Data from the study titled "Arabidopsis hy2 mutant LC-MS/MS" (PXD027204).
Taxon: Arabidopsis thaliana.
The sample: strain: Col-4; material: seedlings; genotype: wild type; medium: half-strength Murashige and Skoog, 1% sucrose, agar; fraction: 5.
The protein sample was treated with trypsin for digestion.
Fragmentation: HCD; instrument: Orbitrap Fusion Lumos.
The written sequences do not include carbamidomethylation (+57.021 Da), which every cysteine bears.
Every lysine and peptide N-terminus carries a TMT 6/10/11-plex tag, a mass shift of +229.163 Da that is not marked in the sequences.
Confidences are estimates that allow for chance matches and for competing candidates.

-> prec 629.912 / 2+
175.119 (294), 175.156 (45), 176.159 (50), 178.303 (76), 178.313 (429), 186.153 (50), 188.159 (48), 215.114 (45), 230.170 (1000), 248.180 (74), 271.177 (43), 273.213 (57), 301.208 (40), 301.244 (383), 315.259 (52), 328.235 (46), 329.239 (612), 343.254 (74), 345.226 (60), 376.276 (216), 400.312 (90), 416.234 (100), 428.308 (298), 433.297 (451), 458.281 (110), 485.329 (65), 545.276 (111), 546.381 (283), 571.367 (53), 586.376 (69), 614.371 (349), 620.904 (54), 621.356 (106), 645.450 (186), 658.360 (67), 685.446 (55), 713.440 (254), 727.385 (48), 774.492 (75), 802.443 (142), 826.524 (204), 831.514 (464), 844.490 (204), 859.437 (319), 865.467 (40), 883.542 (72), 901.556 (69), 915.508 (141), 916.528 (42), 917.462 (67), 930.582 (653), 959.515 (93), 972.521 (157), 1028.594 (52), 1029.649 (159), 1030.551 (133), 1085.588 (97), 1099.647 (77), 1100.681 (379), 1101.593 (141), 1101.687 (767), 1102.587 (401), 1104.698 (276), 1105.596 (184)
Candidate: VVGEVLGK
Chance of being right: 99%
Other contenders: none found
Modifications: only the fixed ones | Explained intensity: 49% | Bond coverage: 7 of 7 | Order not fixed by the main ion series: none
Ions assigned:
* 230.170 = tag ion
* 301.244 = a1
* 329.239 = b1
* 376.276 = y1
* 400.312 = a2
* 428.308 = b2
* 433.297 = y2
* 485.329 = b3
* 546.381 = y3
* 586.376 = a4
* 614.371 = b4
* 620.904 = precursor-18^2
* 645.450 = y4
* 685.446 = a5
* 713.440 = b5
* 774.492 = y5
* 826.524 = b6
* 831.514 = y6
* 883.542 = b7
* 930.582 = y7
Likely interfering peptide: ADEISNIIR, 2+, precursor 630.36. Ions: y1 175.119, b2 416.234, b3 545.276, b4 658.360, y7 844.490, b6 859.437, y8 959.515, b7 972.521